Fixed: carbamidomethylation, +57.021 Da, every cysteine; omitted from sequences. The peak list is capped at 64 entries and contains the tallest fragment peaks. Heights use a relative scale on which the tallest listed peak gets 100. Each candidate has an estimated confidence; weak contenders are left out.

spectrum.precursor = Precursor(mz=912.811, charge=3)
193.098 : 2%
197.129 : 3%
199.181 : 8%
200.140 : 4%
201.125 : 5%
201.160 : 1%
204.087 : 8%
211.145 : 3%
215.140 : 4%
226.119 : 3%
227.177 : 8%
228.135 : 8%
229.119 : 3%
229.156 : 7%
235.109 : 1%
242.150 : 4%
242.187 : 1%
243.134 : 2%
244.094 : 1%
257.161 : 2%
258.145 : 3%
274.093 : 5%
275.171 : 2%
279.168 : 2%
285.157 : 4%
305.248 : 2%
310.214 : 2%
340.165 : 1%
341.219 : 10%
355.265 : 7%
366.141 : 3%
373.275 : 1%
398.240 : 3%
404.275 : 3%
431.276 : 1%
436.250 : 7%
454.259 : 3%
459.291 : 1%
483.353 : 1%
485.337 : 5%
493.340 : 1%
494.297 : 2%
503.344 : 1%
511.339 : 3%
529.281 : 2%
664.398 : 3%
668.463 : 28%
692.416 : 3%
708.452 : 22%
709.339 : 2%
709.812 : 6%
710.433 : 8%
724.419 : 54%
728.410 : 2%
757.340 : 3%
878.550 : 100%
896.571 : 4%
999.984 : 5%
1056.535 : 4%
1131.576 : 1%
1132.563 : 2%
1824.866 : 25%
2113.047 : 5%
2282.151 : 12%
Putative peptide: LLNLGLITESQAHTLEDEVAEALQK at M+1
Confidence: 0.50
Close rivals: LLN[+0.9840]LGLITESQAHTLEDEVAEALQK 0.10
Neutral mass: 2735.411 Da (M+1 peak)
Assigned peaks for the leading candidate:
| m/z | ion |
|---|---|
| 199.18 | a2 |
| 227.18 | b2 |
| 257.16 | y2-H2O |
| 258.15 | y2-NH3 |
| 275.17 | y2 |
| 341.22 | b3 |
| 459.29 | y4 |
| 494.30 | b5-NH3 |
| 999.98 | y18 2+ |
| 1056.54 | y19 2+ |
| 1132.56 | y21-H2O 2+ |
| 2282.15 | y21 |

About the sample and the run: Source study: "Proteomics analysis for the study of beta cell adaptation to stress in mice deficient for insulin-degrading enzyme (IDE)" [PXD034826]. Sample origin: Mus musculus. Proteins were cut into peptides with trypsin. The mass spectrometer used for acquisition was timsTOF. Multiply charged fragments may be listed at their singly charged m/z, since the data were charge-deconvoluted.